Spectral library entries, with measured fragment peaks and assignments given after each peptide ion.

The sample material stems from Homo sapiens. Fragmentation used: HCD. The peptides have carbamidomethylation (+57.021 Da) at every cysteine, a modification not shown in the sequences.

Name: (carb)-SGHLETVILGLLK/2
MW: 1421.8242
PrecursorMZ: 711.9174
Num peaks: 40
110.071 588 H immonium
120.080 129
129.102 305 y1-H2O
130.086 213 y1-NH3
147.112 351 y1
167.092 114 int(GH-CO)
195.087 129 int(GH)
201.122 230 int(TV)
251.149 127 int(HL)
260.196 369 y2
264.108 95
282.118 371
284.195 95 int(ILG)
297.129 445 a3
308.098 124
325.124 999 b3
373.279 101 y3
395.201 142
430.301 340 y4
438.207 346 b4
524.243 105
543.384 249 y5
567.249 206 b5
618.387 366 y11²⁺
646.897 117 y12²⁺
650.285 129 b6-H2O
656.467 201 y6
668.295 106 b6
681.409 118
690.413 452
702.910 97 precursor-H2O²⁺
703.409 183 precursor-NH3²⁺
749.354 224 b7-H2O
755.535 120 y7
767.364 184 b7
856.583 349 y8
880.447 213 b8
985.624 725 y9
1050.553 232 b10
1098.709 558 y10
Estimated probability: 99%

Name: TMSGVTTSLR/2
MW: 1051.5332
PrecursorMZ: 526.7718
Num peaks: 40
74.061 100 a1
84.045 41
84.081 86
86.097 189 L/I immonium
101.071 85
104.053 58 M immonium
110.071 115
113.071 47
120.081 24
129.102 136 int(GV-CO)
131.118 28
136.075 68
147.112 35
157.097 999 int(GV)
175.118 78 y1
185.091 27
205.100 721 a2
223.154 147
226.117 28
233.094 228 b2
251.102 138
251.149 88
266.160 41
279.096 56
284.171 48
303.100 29
320.126 37 b3
327.165 25
375.233 33 y3
381.165 55
476.281 71 y4
490.779 26
523.296 60
565.293 42
577.328 292 y5
587.352 31
676.401 36 y6
733.417 109 y7
804.423 61
820.448 304 y8
Estimated probability: 99%

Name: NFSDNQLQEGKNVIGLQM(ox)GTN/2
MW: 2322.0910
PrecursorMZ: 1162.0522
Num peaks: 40
133.062 152 y1
205.065 247 int(M(ox)G)
234.123 612 a2
262.118 436 b2
299.173 290 int(GLQ)
306.112 272 int(M(ox)GT)
417.148 312
420.156 586 y4-H2O
438.166 999 y4
446.202 264 int(GLQM(ox))
464.172 204 b4
531.189 250
548.214 387 y5-H2O
566.226 600 y5
595.254 177
604.262 179
608.373 149
689.253 272 b6-NH3
706.282 360 b6
718.321 307 y7-H2O
736.325 340 y7
769.419 245
802.340 310 b7-NH3
819.352 384 b7
849.411 318 y8
947.418 161 b8
1247.649 348 y12
1261.601 216 b11
1375.635 260 b12
1376.655 292
1423.755 177
1457.678 173 b13-NH3
1474.689 634 b13
1487.692 214 y14-NH3
1488.864 153
1570.720 246 b14-NH3
1587.771 646 b14
1617.821 150 y15
1644.839 201
1740.844 154 b16-NH3
Estimated probability: 99%